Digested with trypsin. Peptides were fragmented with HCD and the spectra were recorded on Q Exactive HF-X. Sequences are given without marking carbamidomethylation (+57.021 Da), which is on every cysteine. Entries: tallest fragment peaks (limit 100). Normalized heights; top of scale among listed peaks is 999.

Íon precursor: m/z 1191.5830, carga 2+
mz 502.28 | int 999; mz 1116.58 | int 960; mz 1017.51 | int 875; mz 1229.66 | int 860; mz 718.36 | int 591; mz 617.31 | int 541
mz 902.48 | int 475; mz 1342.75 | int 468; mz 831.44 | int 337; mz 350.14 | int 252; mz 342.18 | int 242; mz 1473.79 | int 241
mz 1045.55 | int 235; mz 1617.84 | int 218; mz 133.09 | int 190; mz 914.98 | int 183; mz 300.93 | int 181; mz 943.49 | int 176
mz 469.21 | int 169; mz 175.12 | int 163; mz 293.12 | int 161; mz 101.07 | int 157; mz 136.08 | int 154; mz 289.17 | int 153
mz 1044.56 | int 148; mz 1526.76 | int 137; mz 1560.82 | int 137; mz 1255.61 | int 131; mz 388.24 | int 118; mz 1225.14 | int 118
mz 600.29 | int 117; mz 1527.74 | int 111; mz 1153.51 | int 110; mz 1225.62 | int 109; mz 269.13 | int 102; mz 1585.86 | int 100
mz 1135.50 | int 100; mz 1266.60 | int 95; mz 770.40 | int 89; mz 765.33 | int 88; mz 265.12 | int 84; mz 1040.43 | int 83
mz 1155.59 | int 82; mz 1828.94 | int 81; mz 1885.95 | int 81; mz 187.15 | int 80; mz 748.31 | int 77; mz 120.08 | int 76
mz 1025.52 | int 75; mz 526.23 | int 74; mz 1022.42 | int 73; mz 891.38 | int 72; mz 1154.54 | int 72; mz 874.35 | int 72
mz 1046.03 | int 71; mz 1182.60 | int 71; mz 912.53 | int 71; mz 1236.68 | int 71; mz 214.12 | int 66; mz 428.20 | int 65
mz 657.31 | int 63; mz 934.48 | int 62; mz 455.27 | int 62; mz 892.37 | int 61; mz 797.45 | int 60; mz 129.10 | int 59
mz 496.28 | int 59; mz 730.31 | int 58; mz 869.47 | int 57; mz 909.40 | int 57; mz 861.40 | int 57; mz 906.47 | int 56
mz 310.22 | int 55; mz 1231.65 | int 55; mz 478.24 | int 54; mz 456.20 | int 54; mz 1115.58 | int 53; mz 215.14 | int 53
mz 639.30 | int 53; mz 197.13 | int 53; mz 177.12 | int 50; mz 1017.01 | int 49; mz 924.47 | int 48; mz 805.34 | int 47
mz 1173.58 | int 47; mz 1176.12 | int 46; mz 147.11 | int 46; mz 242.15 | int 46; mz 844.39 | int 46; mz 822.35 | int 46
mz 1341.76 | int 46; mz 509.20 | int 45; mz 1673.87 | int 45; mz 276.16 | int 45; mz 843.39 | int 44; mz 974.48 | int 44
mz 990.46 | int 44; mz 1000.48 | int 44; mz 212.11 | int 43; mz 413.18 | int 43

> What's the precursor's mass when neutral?
2381.151 Da; that is (m/z − 1.00728) times 2.

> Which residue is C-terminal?
R, that is, arginine.

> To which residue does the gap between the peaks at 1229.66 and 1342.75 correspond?
The separation is 113.09, consistent with leucine or isoleucine (L/I) at residue mass 113.08.

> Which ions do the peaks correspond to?
- imm. F, 120.08
- imm. Y, 136.08
- y1, 175.12
- int LT-CO, 187.15
- int LT-H2O, 197.13
- int PN, 212.11
- int NV, 214.12
- int LT, 215.14
- a2, 265.12
- int GPN, 269.13
- y2, 289.17
- b2, 293.12
- b3, 350.14
- y3, 388.24
- y4, 502.28
- y5-NH3, 600.29
- y5, 617.31
- y6, 718.36
- b7-NH3, 748.31
- b7, 765.33
- b8, 822.35
- y7, 831.44
- b9-H2O, 891.38
- b9-NH3, 892.37
- y8, 902.48
- y17-NH3++, 906.47
- y17++, 914.98
- y18-H2O++, 934.48
- y18++, 943.49
- y9-NH3, 1000.48
- y19++, 1017.01
- y9, 1017.51
- b10-H2O, 1022.42
- b10, 1040.43
- y10, 1116.58
- b11-H2O, 1135.50
- b11, 1153.51
- precursor-H2O++, 1182.60
- y11, 1229.66
- b12, 1266.60
- y12, 1342.75
- y13, 1473.79
- y14, 1560.82
- y15, 1617.84
- y17, 1828.94
- y18, 1885.95

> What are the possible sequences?
YEGFGPNGSMIIVDALTN(+0.98)NVNR
Est. probability: 0.95

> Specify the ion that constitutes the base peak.
m/z 502.28: y4, the last 4 residues (NVNR), charge 1+.

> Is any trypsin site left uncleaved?
The peptide contains none.